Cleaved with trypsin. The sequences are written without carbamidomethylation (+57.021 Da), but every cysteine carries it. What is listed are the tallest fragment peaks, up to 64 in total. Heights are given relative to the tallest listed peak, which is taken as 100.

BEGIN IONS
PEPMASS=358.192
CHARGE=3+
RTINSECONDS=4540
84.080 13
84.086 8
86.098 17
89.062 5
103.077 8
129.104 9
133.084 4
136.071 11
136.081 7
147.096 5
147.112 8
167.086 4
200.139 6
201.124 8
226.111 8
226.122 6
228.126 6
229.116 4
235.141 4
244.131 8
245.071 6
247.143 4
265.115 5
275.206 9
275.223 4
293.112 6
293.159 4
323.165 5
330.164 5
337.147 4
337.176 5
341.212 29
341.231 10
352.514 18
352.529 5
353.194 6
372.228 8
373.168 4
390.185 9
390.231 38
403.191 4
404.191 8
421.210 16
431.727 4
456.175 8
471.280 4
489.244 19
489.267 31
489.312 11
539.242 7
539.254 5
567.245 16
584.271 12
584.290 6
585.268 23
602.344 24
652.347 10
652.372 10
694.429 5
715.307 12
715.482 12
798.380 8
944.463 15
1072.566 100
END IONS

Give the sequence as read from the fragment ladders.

For the precursor at m/z 358.192 in charge state 3+, the neutral mass is 1071.554 Da.

y series read C-terminus first; origin at water plus a proton (19.018):
y1 147.112: +128.094 = K
y2 275.206: +128.094 = K
y3 390.231: +115.025 = D
y4 489.312: +99.081 = V
y5 652.372: +163.060 = Y
y7 944.463: +292.091 = tentatively E + Y, order unknown
The last y ion falls 128.10 short of MH+, which corresponds to K

b fragments, read from the N-terminus, starting with one proton (1.007):
b? 421.210: +420.203 = a gap, left open
b? 584.271: +163.061 = Y
b? 798.380: +214.109 = tentatively D + V, order unknown
Remainder from the last b ion to MH+ minus water: 256.17 = tentatively K + K, or K + Q, order unknown

That gives K<gap 292.091>YVDKK; these steps do not settle the rest.

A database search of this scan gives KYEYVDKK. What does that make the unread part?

YE weighs 292.106, for the gap of 292.091.
Calculated mass 1071.560 Da; observed 1071.554 Da.

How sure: 0.99
Peak labels:
imm K-NH3	84.08
y1	147.11
y2	275.21
precursor-NH3³⁺	352.51
y3-H2O	372.23
y3	390.23
b3-H2O	403.19
b3	421.21
internal YEY	456.18
y4	489.31
b4-NH3	567.25
b4	584.27
y5	652.37
b6	798.38
y7	944.46
precursor	1072.57